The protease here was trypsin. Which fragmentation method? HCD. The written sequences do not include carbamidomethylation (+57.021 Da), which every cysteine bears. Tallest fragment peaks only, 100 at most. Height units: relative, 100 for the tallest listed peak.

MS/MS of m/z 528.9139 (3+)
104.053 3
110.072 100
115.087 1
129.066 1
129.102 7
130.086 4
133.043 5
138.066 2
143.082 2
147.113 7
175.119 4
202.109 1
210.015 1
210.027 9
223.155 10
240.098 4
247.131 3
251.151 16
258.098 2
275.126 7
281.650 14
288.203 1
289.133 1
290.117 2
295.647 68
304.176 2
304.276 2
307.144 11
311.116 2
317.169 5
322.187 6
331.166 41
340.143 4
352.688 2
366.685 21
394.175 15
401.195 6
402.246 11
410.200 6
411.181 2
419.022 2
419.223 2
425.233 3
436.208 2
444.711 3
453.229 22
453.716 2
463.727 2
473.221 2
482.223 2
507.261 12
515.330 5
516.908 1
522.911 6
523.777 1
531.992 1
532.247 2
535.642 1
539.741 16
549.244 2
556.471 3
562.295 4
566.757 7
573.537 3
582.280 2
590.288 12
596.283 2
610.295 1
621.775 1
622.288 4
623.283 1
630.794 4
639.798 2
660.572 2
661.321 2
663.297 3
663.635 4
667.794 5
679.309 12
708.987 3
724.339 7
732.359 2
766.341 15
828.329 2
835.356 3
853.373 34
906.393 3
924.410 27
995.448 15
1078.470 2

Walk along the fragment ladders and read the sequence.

The precursor's neutral mass is 1583.720 Da, given m/z 528.9139 and charge 3+.

y ions in order from the C-terminus, measured from water plus a proton (19.018):
y1 147.113: +128.095 = K
y2 307.144: +160.031 = C(+57.02)
y3 394.175: +87.031 = S
y4 507.261: +113.086 = L/I
y5 622.288: +115.027 = D
y6 679.309: +57.021 = G
y7 766.341: +87.032 = S
y8 853.373: +87.032 = S
y9 924.410: +71.037 = A
y10 995.448: +71.038 = A
Subtracting the last y ion from MH+: 589.28 = an open gap

Starting from a proton (1.007), the b series reads from the N-terminus:
b2 251.151: +250.144 = perhaps H + L/I (order unknown)
b3 322.187: +71.036 = A
b4 453.229: +131.042 = M
b5 590.288: +137.059 = H
b6 661.321: +71.033 = A
b7 732.359: +71.038 = A
b ion 1078.470: +346.111 = perhaps C(+57.02) + W (order unknown)

What the steps support is (250.144 Da)AMHAASSGDLSCK; they leave the rest open. Any L could be I.

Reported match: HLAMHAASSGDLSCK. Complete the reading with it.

- HL: calculated 250.143, observed 250.144
Peptide mass: 1583.718 Da (calculated).

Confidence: 0.99
Fragment matches:
ion	m/z
y1	147.113
y2	307.144
y3	394.175
y4	507.261
y5	622.288
y6	679.309
y7	766.341
y8	853.373
y9	924.410
y10	995.448
y11(2+)	566.757
y13(2+)	667.794
y14(2+)	724.339
b2	251.151
b3	322.187
b4	453.229
b5	590.288
b5(2+)	295.647
b6	661.321
b6(2+)	331.166
b7	732.359
b7(2+)	366.685
b8(2+)	410.200
b9(2+)	453.716
b10(2+)	482.223
b11	1078.470
b11(2+)	539.741
b12(2+)	596.283
b13(2+)	639.798
y1-H2O	129.102
y1-NH3	130.086
y2-H2O	289.133
y2-NH3	290.117
y8-H2O	835.356
y9-H2O	906.393
b3-H2O	304.176
b8-H2O(2+)	401.195
b9-H2O(2+)	444.711
b10-H2O(2+)	473.221
b13-H2O(2+)	630.794
a2	223.155
a4	425.233
a5	562.295
p-H2O(3+)	522.911
int AA-CO	115.087
int AA	143.082
int AMH	340.143
int AMHA	411.181
imm M	104.053
imm H	110.072
imm C(cam)	133.043